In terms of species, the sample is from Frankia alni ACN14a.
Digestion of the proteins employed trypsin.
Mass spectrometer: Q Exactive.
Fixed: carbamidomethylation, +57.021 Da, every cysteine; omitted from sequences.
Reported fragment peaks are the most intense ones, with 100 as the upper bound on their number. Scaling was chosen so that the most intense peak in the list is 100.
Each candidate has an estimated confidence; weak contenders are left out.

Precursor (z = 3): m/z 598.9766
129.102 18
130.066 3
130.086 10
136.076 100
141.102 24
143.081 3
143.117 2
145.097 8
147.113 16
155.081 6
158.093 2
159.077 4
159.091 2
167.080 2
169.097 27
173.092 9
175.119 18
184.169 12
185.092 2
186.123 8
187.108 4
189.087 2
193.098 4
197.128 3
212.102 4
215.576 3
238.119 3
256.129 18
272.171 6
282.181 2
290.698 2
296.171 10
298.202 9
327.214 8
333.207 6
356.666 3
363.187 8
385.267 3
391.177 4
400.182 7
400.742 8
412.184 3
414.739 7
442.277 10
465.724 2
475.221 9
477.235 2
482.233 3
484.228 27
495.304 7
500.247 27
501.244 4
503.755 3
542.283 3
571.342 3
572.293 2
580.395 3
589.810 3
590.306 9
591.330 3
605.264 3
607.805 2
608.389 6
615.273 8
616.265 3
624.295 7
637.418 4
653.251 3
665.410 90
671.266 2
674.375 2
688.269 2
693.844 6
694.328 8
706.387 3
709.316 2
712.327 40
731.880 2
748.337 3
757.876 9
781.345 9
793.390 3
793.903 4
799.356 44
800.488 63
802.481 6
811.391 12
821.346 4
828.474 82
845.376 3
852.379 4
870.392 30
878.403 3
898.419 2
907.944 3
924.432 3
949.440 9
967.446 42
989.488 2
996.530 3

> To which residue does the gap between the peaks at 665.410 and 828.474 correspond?
Taking the difference yields 163.064, in agreement with tyrosine (Y), residue mass 163.063.

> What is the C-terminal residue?
Lysine (K).

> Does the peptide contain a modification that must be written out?
No, none to report.

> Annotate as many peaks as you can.
| m/z | ion |
|---|---|
| 129.102 | y1-H2O |
| 130.066 | y2-NH3 2+ |
| 130.086 | y1-NH3 |
| 136.076 | imm. Y |
| 141.102 | int. PA-CO |
| 143.117 | a2 |
| 147.113 | y1 |
| 159.077 | int. AS |
| 167.080 | int. SP-H2O |
| 169.097 | int. PA |
| 173.092 | y3-H2O 2+ |
| 185.092 | int. SP |
| 238.119 | int. PAS-H2O |
| 256.129 | int. PAS |
| 282.181 | int. PAL |
| 327.214 | b3 |
| 333.207 | b7 2+ |
| 356.666 | y6 2+ |
| 363.187 | y3 |
| 391.177 | y7-H2O 2+ |
| 400.182 | y7 2+ |
| 414.739 | b8 2+ |
| 475.221 | y9-H2O 2+ |
| 482.233 | y4-H2O |
| 484.228 | y9 2+ |
| 495.304 | b5 |
| 500.247 | y4 |
| 580.395 | a6 |
| 605.264 | int. PASPDH |
| 608.389 | b6 |
| 615.273 | y5 |
| 637.418 | a7 |
| 665.410 | b7 |
| 712.327 | y6 |
| 781.345 | y7-H2O |
| 799.356 | y7 |
| 828.474 | b8 |
| 852.379 | y8-H2O |
| 870.392 | y8 |
| 949.440 | y9-H2O |
| 967.446 | y9 |

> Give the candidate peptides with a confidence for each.
GIRPALGYPASPDHSEK
Confidence in the match: very high, 99%

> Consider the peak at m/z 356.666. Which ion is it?
m/z 356.666 = y6 2+; the last 6 residues (PDHSEK), charge 2+.

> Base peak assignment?
The ion imm. Y accounts for m/z 136.076: the immonium ion of tyrosine.